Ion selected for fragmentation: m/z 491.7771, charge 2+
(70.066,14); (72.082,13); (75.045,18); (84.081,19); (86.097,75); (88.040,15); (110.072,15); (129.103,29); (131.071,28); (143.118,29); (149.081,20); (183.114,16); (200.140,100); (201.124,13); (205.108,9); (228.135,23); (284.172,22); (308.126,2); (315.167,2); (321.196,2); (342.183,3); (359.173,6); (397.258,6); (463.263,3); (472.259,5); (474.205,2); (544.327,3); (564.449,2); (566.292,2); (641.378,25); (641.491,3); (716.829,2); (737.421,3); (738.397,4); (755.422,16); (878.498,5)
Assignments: 284.172 [y2]; 397.258 [y3]; 544.327 [y4]; 641.378 [y5]; 321.196 [y5^2]; 755.422 [y6]; 228.135 [b2]; 342.183 [b3]; 129.103 [y1-H2O]; 738.397 [y6-NH3]; 200.140 [a2]; 359.173 [internal NPF]; 472.259 [internal INPF]; 70.066 [immonium P]; 84.081 [immonium K-NH3]; 86.097 [immonium L/I]; 110.072 [immonium H]
Ranked matches: {"NINPFIHK": "secure"}
Formula: C46H71N13O11
Error: +0.0 ppm
Matched intensity: 66%
Protein match: Rhoptry neck protein 3 (PF3D7_1252100, Q8I4R5)
Species: Plasmodium falciparum
Neutral mass: 981.540 Da
Order not shown by the fragments: N1-I2, H7-K8

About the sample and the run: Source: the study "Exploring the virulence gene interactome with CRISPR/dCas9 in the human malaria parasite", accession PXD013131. The sample was taken from Plasmodium falciparum 3D7. The study identifies proteins associated with var virulence gene regulatory elements in Plasmodium falciparum by targeting a tagged, catalytically inactive Cas9 to var promoters or introns, cross-linking, and immunoprecipitating chromatin for label-free proteomics. A non-targeted dCas9 strain served as background control, with replicate immunoprecipitations per strain. Experimental condition: strain: 3D7. The peptides result from digestion with trypsin. The fragmentation method was HCD, and the measurements were made on Q Exactive HF-X.